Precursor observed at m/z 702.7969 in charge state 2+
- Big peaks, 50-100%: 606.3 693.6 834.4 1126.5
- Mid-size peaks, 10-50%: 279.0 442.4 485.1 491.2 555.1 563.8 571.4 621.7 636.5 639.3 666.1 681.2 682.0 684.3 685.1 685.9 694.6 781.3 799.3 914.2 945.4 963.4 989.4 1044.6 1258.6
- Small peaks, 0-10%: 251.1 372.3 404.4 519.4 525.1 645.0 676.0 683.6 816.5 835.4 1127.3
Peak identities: 251.1 = a2; 279.0 = b2; 404.4 = y4; 491.2 = y5; 563.8 = y10 2+; 606.3 = y6; 693.6 = precursor-H2O 2+; 781.3 = b6-H2O; 799.3 = b6; 834.4 = y8; 835.4 = y8 isotope; 914.2 = b7; 945.4 = y9-H2O; 963.4 = y9; 1126.5 = y10; 1127.3 = y10 isotope; 1258.6 = b11
Peptide: YDYEEVDSDAAK (prob. 99%)
PTMs: none
Calculated monoisotopic mass: 1403.5729 Da
Explained intensity: 60%
Taxon: Serendipita vermifera
Observed mass: 1403.579 Da
Residues whose order the peaks leave open: Y1-D2, E5-V6, D9-A11

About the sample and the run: The analysed material came from Serendipita vermifera MAFF 305830. The protease used was trypsin. Fragments were measured at unit resolution, so match them within 0.5 m/z.